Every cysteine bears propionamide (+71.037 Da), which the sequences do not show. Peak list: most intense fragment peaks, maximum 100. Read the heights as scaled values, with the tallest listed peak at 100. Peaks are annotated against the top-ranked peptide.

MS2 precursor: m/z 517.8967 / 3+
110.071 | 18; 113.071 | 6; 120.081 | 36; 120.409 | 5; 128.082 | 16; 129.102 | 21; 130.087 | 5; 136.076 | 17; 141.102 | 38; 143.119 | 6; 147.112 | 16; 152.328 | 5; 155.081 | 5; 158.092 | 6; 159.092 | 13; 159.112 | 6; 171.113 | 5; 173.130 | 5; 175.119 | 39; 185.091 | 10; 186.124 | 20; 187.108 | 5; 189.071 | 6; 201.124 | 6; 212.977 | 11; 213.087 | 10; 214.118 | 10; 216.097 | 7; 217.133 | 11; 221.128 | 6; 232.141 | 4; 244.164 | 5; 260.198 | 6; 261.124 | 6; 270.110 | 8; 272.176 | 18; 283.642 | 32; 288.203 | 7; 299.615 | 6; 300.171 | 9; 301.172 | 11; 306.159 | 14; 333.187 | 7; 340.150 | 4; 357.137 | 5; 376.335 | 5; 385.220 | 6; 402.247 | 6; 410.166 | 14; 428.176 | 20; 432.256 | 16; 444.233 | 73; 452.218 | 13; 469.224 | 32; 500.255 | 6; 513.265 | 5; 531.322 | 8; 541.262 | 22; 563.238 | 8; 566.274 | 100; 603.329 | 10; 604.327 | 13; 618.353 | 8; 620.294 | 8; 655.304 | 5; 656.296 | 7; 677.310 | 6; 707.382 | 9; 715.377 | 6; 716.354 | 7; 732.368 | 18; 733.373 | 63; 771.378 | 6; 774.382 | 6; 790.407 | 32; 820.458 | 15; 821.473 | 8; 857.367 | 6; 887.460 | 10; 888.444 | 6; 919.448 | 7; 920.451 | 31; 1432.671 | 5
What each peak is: imm Y = 136.076, y1-NH3 = 158.092, y1 = 175.119, a2 = 185.091, b2 = 213.087, y4^2 = 283.642, y2 = 306.159, b4-H2O = 410.166, b4 = 428.176, y3 = 469.224, a5 = 513.265, b5 = 541.262, y4 = 566.274, b6 = 656.296, y5-H2O = 677.310, b8 = 857.367
Peptide matches: {"DPSQIDSNEPYMR": "high, 99%"}
Theoretical neutral mass: 1550.6671 Da
Matched intensity: 30%
Bond coverage: 9 of 12
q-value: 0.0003
Source protein: Eukaryotic translation initiation factor 3 subunit I (EIF3I, Q5E966)

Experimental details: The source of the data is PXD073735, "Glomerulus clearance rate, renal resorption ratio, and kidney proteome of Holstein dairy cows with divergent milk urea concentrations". Sample species: Bos taurus. Conditions of this sample: strain: German Holstein; material: kidney cortex and medulla; medium: total mixed ration, 15% crude protein. Proteins were cut into peptides with trypsin. The data come from Q Exactive HF.